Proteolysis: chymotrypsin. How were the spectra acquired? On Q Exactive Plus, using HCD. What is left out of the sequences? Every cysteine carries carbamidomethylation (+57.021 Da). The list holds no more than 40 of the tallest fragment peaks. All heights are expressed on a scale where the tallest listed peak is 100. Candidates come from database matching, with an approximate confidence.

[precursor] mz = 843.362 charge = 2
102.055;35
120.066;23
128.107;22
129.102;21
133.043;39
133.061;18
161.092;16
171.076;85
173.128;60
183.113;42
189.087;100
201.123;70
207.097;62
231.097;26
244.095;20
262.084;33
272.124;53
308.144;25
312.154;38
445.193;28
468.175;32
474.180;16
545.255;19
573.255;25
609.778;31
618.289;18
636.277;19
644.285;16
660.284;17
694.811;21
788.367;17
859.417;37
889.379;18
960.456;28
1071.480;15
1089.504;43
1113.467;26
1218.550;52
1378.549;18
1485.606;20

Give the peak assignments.
120.066  y1 +T
207.097  y2 +S
308.144  y3 +T
468.175  y4 +C
1113.467  y10
1485.606  y13 +EDQ
201.123  b2 +VT
445.193  b4 +ED
573.255  b5 +Q
660.284  b6 +S
859.417  b8 +KA
960.456  b9 +T
1089.504  b10 +E
545.255  b10^2+
1218.550  b11 +E
609.778  b11^2+
102.055  y1-18
189.087  y2-18
183.113  b2-18
312.154  b3-18
173.128  a2
231.097  internal TE
244.095  internal DQ
262.084  internal CT
474.180  internal TEDQ
133.043  imm C(cam)

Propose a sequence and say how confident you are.
VTEDQSKATEECTST (0.99)